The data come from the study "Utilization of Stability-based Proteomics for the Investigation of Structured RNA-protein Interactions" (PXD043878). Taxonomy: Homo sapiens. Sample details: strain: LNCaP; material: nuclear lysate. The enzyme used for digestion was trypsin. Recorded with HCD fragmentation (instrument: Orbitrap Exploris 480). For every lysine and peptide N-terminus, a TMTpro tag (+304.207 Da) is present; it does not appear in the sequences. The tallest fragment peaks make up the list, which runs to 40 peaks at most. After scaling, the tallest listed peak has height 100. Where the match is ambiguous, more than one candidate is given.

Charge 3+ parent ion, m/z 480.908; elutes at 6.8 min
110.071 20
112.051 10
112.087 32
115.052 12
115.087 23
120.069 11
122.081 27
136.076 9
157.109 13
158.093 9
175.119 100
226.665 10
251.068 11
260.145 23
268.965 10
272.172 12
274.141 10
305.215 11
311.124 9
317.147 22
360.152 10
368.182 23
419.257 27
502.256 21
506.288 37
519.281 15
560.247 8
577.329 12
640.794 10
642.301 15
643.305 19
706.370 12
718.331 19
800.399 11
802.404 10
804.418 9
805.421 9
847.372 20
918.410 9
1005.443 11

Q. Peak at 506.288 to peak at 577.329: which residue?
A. Spacing 71.041 -> alanine (A), residue mass 71.037.

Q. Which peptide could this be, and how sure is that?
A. NSAESEGMRR [confident]

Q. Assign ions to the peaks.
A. y1 +R (175.119) | y4 +GMR (519.281) | y4^2 (260.145) | y6^2 +SE (368.182) | b1 +N (419.257) | b2 +S (506.288) | b3 +A (577.329) | b4 +E (706.370) | y1-18 (157.109) | y1-17 (158.093) | y4-17 (502.256) | y6-17 (718.331) | y7-17 (847.372) | y8-17 (918.410) | y9-17 (1005.443) | Imm-R-17 (112.087) | whole tag (305.215)

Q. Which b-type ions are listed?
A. b1, b2, b3 and b4.

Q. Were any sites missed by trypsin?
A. The sequence shows 1: after R9.

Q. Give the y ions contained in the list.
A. y1, y4 and y6.